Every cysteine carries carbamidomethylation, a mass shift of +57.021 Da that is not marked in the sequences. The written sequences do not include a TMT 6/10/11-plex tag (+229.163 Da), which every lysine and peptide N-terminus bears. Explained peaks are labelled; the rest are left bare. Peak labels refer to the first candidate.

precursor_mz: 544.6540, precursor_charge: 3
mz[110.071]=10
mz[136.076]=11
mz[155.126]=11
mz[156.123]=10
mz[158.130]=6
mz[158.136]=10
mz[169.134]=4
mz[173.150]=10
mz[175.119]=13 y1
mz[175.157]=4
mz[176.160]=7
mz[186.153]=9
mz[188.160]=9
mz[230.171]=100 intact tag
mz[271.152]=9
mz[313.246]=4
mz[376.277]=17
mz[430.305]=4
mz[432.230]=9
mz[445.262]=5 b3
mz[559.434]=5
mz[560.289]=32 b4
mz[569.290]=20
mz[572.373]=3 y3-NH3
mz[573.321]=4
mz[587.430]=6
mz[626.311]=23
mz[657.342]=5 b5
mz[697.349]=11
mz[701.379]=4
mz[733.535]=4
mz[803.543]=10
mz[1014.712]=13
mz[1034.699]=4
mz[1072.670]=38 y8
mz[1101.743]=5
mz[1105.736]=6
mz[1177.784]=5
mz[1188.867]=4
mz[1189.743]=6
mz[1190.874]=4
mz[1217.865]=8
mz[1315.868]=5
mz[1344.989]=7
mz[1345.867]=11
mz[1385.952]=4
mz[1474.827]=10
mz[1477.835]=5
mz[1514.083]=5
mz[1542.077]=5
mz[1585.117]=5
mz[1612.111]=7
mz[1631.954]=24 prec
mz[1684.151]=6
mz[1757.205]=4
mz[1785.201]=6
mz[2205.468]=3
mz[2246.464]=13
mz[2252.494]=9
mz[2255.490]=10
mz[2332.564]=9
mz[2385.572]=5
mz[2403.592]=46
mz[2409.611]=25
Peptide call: SGADPVTSVGKR - fairly high, 90%
Molecular formula: C64[13C]8H124N18[15N]2O22
Share of listed intensity explained: 31%
Bond coverage: 4 of 11
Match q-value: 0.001
Source protein: Transcription factor IIIB 90 kDa subunit (BRF1, Q92994)
Residues: 580-591
Organism: Homo sapiens
Residues the ladder does not order: S1-A3, V6-K11

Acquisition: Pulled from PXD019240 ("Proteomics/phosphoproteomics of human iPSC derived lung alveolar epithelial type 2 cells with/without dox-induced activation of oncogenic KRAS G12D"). Sample origin: Homo sapiens. Sample conditions: strain: iPSC line with NKX2-1 GFP and SFTPC tdTomato reporters; material: iPSC-derived alveolar epithelial type 2 cells; genotype: doxycycline-inducible KRAS G12D in AAVS1; extract: whole proteome; tmt mix: doxycycline vs vehicle. enzyme=trypsin. The peptides were measured on Q Exactive HF-X. Fragments with a clear isotope pattern were recalculated as singly charged ions.